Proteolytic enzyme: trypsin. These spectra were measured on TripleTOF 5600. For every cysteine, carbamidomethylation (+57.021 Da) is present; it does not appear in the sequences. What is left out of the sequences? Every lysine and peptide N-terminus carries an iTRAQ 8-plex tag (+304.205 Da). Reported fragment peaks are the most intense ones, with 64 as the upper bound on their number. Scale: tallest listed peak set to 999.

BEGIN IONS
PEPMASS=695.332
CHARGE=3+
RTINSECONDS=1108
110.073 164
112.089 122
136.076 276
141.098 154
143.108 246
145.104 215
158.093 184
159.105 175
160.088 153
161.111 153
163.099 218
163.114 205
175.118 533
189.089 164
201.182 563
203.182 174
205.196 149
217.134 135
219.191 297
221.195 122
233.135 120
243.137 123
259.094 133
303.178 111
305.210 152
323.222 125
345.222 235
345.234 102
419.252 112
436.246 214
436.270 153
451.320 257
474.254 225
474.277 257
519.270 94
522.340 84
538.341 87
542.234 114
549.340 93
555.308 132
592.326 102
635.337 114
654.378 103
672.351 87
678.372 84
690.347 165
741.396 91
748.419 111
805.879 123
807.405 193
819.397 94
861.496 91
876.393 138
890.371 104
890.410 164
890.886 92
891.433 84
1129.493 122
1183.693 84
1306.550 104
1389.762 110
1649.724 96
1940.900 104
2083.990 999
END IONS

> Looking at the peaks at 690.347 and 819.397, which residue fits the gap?
The gap is 129.050, which matches glutamate (E), residue mass 129.043.

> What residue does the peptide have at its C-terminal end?
Residue: arginine (R).

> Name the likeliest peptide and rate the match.
MIEEMNRGETDEGLR - 0.99

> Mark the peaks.
y(1)-NH3 158.093
y(1) 175.118
cleaved tag 305.210
y(3) 345.222
b(1) 436.246
b(2) 549.340
b(3) 678.372
y(6) 690.347
b(11) 2+ 805.879
b(4) 807.405
y(7) 819.397
y(8) 876.393
b(13)-NH3 2+ 890.410
precursor 2083.990

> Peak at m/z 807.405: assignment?
Ion: b(4). m/z: 807.405. Corresponds to the first 4 residues (MIEE), charge 1+.

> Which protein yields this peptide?
Protein kinase domain-containing protein (Ahy_A01g000383, A0A445EKE5), residues 626 to 640; the same sequence is also encoded elsewhere (other genes: 1).

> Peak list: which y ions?
y1, y3, y6, y7 and y8.

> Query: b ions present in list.
b1, b2, b3, b4 and b11.